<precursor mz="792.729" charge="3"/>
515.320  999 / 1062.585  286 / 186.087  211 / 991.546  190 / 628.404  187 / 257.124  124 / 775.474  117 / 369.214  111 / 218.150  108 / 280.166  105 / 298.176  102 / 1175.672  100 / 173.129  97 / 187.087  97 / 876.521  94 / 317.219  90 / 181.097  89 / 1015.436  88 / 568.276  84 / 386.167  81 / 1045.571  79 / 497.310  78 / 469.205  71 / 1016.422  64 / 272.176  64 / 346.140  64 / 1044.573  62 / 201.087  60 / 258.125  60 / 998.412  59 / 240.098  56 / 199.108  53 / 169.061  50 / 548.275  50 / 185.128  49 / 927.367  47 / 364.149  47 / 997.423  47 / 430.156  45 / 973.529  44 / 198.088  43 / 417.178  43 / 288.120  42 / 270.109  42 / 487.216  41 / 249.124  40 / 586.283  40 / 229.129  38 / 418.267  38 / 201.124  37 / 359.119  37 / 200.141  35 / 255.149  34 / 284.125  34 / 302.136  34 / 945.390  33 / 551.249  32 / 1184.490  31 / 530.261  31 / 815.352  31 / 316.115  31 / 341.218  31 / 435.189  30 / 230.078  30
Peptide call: NAAETVNDEAWLADTFIPTVAK
How sure: 99%
Not ruled out: none close
Calculated monoisotopic mass: 2375.1645 Da
Explained intensity: 88%
Bond coverage: 17 of 21
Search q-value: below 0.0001
Measured neutral mass: 2375.165 Da
Stretches of unproven order: N1-A2, N7-D8, E9-A10, A21-K22
Identified fragments: 218.150 y(2)+ | 317.219 y(3)+ | 418.267 y(4)+ | 515.320 y(5)+ | 628.404 y(6)+ | 775.474 y(7)+ | 876.521 y(8)+ | 991.546 y(9)+ | 1062.585 y(10)+ | 1175.672 y(11)+ | 186.087 b(2)+ | 257.124 b(3)+ | 386.167 b(4)+ | 487.216 b(5)+ | 586.283 b(6)+ | 815.352 b(8)+ | 1015.436 b(10)+ | 200.141 y(2)-H2O+ | 201.124 y(2)-NH3+ | 497.310 y(5)-H2O+ | 973.529 y(9)-H2O+ | 1044.573 y(10)-H2O+ | 169.061 b(2)-NH3+ | 240.098 b(3)-NH3+ | 469.205 b(5)-H2O+ | 568.276 b(6)-H2O+ | 927.367 b(9)-NH3+ | 997.423 b(10)-H2O+ | 998.412 b(10)-NH3+ | 1184.490 b(11)-NH3+ | 229.129 a(3)+ | 181.097 int. PT-H2O | 185.128 int. LA | 199.108 int. PT | 201.087 int. AE | 230.078 int. ND | 249.124 int. TF | 258.125 int. AW | 270.109 int. ADT-H2O | 280.166 int. PTV-H2O | 284.125 int. AET-H2O | 288.120 int. ADT | 298.176 int. PTV | 302.136 int. AET | 316.115 int. DEA | 346.140 int. DTF-H2O | 359.119 int. NDE | 364.149 int. DTF | 369.214 int. PTVA | 430.156 int. NDEA | 435.189 int. ADTF | 1045.571 y(10)-H2O+ isotope

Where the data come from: Source organism: Streptomyces peucetius subsp. caesius. The peptides come from proteins digested with trypsin. The peptide ions were fragmented by HCD; the mass spectrometer was Q Exactive HF.